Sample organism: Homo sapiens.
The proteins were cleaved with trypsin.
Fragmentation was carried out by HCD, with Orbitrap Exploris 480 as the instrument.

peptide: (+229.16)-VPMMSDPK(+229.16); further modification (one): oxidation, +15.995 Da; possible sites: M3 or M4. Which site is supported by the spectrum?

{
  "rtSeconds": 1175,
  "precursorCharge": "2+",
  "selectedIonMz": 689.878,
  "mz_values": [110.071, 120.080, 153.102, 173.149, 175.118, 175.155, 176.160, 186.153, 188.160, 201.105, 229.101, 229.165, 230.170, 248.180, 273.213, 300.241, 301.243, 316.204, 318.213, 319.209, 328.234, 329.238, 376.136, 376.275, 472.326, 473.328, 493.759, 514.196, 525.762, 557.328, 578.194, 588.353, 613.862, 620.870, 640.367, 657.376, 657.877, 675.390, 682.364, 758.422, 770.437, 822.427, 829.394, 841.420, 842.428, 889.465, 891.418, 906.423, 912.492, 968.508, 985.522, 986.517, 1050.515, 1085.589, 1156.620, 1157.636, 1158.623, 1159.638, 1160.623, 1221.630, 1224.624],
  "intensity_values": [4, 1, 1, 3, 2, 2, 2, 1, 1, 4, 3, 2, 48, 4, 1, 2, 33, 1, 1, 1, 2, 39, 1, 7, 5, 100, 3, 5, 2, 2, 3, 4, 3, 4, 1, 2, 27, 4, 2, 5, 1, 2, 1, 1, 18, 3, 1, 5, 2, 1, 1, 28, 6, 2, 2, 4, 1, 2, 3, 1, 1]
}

The modification resides on M4; written in full, (+229.16)-VPMM(+15.99)SDPK(+229.16). M4 fits b3 at 557.328 and y5 at 822.427; the alternative, M3, fails to.

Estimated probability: 98%
Peak assignments: 201.11 = internal-PM-CO, 229.10 = internal-PM, 230.17 = cleaved tag, 301.24 = a1, 329.24 = b1, 376.14 = internal-PMM(+15.99), 376.28 = y1, 473.33 = y2, 493.76 = y7-CH4SO(2+), 525.76 = y7(2+), 557.33 = b3, 578.19 = internal-PMM(+15.99)SD, 588.35 = y3, 640.37 = b4-CH4SO, 657.38 = y4-H2O, 657.88 = precursor-CH4SO(2+), 675.39 = y4, 758.42 = y5-CH4SO, 822.43 = y5, 842.43 = b6-CH4SO, 889.47 = y6-CH4SO, 906.42 = b6, 986.52 = y7-CH4SO, 1050.52 = y7